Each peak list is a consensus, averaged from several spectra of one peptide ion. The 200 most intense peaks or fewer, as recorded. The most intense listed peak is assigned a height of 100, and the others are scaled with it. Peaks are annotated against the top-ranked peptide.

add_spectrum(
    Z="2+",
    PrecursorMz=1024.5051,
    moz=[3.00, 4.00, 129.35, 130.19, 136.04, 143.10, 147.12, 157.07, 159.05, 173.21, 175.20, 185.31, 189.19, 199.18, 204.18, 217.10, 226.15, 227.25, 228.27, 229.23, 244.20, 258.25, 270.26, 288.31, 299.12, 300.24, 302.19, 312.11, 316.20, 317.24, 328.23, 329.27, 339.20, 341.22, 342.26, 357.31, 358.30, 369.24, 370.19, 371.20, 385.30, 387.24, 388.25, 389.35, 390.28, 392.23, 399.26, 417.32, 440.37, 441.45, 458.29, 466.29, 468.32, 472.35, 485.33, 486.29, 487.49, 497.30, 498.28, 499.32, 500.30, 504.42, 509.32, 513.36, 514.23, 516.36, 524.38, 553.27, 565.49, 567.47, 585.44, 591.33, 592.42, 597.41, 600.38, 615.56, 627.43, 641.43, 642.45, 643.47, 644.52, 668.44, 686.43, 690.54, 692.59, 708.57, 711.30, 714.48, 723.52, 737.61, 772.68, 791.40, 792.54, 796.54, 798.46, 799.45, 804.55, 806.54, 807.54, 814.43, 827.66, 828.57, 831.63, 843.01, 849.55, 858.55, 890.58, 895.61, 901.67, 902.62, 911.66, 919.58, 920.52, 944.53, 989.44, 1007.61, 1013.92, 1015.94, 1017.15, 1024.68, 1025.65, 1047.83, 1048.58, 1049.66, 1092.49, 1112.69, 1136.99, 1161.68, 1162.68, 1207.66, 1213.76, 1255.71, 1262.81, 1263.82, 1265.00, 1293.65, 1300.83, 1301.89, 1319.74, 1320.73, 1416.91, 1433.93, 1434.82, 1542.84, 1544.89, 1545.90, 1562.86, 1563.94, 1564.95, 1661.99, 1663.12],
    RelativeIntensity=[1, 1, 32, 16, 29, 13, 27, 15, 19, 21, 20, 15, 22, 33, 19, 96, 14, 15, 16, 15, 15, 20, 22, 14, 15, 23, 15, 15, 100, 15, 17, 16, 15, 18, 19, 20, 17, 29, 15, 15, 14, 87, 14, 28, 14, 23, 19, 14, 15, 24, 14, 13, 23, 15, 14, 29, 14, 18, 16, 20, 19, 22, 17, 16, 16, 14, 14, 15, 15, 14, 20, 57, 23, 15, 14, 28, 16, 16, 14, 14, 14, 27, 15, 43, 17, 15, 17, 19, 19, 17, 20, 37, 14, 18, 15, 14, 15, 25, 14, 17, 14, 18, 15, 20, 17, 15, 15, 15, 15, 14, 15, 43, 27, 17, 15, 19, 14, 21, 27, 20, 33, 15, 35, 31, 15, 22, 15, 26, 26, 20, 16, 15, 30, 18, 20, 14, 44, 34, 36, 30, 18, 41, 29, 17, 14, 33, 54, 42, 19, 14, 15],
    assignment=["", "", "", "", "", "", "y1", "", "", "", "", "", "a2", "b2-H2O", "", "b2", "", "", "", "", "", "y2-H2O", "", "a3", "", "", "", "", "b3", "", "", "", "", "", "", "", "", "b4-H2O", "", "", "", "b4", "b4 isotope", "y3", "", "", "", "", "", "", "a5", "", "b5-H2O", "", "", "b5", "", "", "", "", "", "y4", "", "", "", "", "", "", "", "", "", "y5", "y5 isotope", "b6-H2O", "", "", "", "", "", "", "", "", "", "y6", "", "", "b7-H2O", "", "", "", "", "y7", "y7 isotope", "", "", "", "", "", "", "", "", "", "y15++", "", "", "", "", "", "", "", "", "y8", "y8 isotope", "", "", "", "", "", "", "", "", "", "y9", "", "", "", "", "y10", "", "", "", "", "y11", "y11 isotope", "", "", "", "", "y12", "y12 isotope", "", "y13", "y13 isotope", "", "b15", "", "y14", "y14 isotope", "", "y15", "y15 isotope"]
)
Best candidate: SEVAVENGTLEQTVSDLEK (prob. 99%)
Modified residues: none | Theoretical neutral mass: 2046.9957 Da | Cleavages seen: 16 of 18 | Order not shown by the fragments: S1-E2, L17-E18

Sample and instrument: Source species: Zea mays. Fragmentation mode: HCD. Fragment tolerance: 0.5 m/z.